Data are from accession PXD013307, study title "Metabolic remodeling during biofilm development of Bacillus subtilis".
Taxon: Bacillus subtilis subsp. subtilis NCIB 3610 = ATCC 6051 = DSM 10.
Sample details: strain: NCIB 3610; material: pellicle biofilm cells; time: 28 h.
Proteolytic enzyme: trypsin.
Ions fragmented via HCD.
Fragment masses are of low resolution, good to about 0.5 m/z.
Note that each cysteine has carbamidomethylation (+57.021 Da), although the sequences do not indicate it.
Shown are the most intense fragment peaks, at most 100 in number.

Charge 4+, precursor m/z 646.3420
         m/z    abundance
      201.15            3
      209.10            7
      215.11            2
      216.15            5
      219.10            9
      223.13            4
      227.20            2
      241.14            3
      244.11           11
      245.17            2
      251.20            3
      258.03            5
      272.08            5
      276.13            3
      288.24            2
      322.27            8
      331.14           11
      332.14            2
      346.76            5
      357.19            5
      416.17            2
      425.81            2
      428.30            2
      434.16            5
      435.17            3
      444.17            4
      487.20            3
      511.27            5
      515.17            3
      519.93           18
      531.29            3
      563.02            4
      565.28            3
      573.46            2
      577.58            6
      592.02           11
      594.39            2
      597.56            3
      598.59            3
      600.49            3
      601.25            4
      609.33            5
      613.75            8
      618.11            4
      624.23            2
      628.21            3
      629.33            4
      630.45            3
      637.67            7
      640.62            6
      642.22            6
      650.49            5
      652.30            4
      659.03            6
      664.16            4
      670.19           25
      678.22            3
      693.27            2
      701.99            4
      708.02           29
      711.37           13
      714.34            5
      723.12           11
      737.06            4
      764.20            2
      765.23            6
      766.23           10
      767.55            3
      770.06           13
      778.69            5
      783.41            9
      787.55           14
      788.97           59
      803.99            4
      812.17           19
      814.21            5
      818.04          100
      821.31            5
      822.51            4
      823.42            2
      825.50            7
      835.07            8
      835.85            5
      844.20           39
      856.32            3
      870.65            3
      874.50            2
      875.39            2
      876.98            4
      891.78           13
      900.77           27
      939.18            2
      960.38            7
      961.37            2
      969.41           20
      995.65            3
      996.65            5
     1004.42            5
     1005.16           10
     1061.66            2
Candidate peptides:
#1 MSGWLAHILEQYDNNRLIRPR 99%
Formula: C114H180N36O31S
Share of listed intensity explained: 48%
Source protein: Citrate synthase 2 (citZ, P39120)
Fragment matches:
219.10	b2
272.08	y2
276.13	b3
428.30	y3
670.19	y16+++
708.02	y17+++
723.12	y11++
770.06	y18+++
783.41	b7
787.55	y12++
788.97	y19+++
818.04	y20+++
844.20	y13++
891.78	y14-H2O++
900.77	y14++
969.41	y15++